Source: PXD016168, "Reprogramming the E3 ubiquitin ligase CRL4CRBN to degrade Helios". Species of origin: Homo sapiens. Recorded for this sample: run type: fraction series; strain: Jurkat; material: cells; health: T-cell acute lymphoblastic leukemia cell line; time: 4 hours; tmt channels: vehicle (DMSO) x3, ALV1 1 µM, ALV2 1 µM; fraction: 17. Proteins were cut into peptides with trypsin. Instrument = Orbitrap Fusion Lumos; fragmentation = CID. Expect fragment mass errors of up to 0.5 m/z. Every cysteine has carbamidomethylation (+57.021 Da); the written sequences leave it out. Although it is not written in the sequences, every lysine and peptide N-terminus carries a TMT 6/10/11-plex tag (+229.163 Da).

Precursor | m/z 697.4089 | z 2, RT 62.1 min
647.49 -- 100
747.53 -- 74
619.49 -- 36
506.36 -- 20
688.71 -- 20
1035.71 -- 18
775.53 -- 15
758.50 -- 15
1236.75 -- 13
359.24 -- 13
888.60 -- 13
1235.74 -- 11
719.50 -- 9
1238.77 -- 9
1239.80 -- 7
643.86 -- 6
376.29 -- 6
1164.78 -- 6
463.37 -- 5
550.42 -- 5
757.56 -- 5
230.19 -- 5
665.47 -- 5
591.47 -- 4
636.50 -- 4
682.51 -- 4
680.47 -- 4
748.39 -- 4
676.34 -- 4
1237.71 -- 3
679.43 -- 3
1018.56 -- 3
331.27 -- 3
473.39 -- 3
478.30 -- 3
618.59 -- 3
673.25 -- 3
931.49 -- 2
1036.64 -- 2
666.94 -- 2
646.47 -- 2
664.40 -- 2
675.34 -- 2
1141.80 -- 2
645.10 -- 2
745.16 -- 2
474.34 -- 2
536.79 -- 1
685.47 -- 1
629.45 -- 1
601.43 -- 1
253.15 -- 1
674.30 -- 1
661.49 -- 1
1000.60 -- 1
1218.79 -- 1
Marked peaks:
- y1, 376.29
- y2, 463.37
- y3, 550.42
- y4, 647.49
- y5, 775.53
- y6, 888.60
- y7, 1035.71
- b1, 359.24
- b2, 506.36
- b3, 619.49
- b4, 747.53
- b6, 931.49
- y4-H2O, 629.45
- y5-H2O, 757.56
- y5-NH3, 758.50
- b3-H2O, 601.43
- b7-H2O, 1000.60
- a1, 331.27
- a2, 478.30
- a3, 591.47
- a4, 719.50
- precursor-H2O(2+), 688.71
- b4 isotope, 748.39
- y7 isotope, 1036.64
Best hit: EFLQPSSK
Assignment confidence: high
Alternatives: n/a
Modified residues: only the fixed ones | Calculated monoisotopic mass: 1392.8019 Da | Precursor error: +1.0 ppm | Cleavages seen: 7 of 7 | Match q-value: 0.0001 | Species: Homo sapiens | Stretches of unproven order: none